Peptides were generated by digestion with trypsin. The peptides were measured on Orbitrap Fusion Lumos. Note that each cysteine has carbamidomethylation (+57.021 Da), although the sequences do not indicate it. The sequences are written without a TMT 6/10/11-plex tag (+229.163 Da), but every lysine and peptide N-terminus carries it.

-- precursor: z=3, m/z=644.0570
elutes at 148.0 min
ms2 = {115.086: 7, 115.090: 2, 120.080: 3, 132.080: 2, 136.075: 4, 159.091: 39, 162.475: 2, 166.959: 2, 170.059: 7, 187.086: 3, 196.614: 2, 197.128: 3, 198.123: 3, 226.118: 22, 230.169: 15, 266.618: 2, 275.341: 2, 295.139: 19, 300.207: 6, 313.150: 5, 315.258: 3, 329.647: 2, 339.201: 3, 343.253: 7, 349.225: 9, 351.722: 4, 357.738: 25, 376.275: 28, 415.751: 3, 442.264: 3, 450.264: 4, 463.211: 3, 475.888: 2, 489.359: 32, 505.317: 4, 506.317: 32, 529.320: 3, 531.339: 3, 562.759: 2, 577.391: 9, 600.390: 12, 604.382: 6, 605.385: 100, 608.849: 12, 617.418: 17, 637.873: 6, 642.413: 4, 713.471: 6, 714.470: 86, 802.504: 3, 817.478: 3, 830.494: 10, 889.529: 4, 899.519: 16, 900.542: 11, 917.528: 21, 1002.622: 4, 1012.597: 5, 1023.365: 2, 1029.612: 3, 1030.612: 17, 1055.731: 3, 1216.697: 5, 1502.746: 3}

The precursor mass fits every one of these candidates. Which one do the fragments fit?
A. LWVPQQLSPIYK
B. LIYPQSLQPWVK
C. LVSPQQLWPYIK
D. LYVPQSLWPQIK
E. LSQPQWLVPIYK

Candidate D: LYVPQSLWPQIK. Count of matched b and y ions: 2 for A, 2 for B, 3 for C, 13 for D and 2 for E.

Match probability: 0.99
Peak annotations:
136.08 immonium Y
159.09 immonium W
197.13 internal-VP
198.12 internal-PQ-CO
226.12 internal-PQ
230.17 tag ion
295.14 internal-PQS-H2O
313.15 internal-PQS
315.26 a1+
339.20 internal-PQI
343.25 b1+
349.23 y4-NH3++
357.74 y4++
376.28 y1+
442.26 y5-NH3++
489.36 y2+
506.32 b2+
577.39 a3+
600.39 y3-NH3+
605.39 b3+
617.42 y3+
714.47 y4+
802.50 a5+
830.49 b5+
889.53 a6+
899.52 b6-H2O+
900.54 y5+
917.53 b6+
1002.62 a7+
1012.60 b7-H2O+
1030.61 b7+
1216.70 b8+